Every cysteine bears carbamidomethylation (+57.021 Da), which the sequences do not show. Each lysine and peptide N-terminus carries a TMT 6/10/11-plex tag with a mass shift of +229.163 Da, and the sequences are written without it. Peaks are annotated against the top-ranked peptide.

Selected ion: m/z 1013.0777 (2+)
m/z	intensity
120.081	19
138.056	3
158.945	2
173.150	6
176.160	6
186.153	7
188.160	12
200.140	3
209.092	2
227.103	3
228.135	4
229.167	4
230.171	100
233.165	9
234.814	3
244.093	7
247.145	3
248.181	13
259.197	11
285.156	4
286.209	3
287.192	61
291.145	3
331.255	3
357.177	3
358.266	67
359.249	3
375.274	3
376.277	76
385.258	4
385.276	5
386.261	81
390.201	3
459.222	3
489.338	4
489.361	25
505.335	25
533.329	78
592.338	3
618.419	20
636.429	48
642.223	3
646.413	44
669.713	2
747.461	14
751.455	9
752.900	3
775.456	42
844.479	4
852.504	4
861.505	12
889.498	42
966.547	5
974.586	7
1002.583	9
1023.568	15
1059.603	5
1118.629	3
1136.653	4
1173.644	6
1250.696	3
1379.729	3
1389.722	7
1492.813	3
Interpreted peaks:
376.277  y1
489.361  y2
636.429  y3
751.455  y4
852.504  y5
966.547  y6
1023.568  y7
1136.653  y8
1250.696  y9
1379.729  y10
1492.813  y11
287.192  b1
386.261  b2
533.329  b3
646.413  b4
775.456  b5
889.498  b6
1002.583  b7
1059.603  b8
1173.644  b9
1389.722  b11
359.249  y1-NH3
618.419  y3-H2O
259.197  a1
358.266  a2
505.335  a3
747.461  a5
861.505  a6
974.586  a7
200.140  internal NL-CO
228.135  internal NL
244.093  internal EN
247.145  internal VF
285.156  internal NLG
357.177  internal LEN
390.201  internal FLE
120.081  imm(F)
230.171  tag ion
Interpretation: GVFLENLGNTDFIK
Probability correct: 0.99
Alternatives: -
Chemical formula: C88[13C]8H151N19[15N]2O26
Monoisotopic mass: 2024.1348 Da
Mass error: +3.0 ppm
Protein match: Contactin-associated protein-like 2 (Cntnap2, Q9CPW0)
Protein positions: 834-847
Protein's organism: Mus musculus
Neutral mass: 2024.141 Da

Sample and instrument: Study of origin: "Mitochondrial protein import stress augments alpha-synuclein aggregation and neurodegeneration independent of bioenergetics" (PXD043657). The material is from Mus musculus. The sample: material: spinal cord, Triton X-100 insoluble fraction; extract: 0.5% Triton X-100 insoluble fraction. Digest: trypsin. Instrument: Orbitrap Fusion Lumos.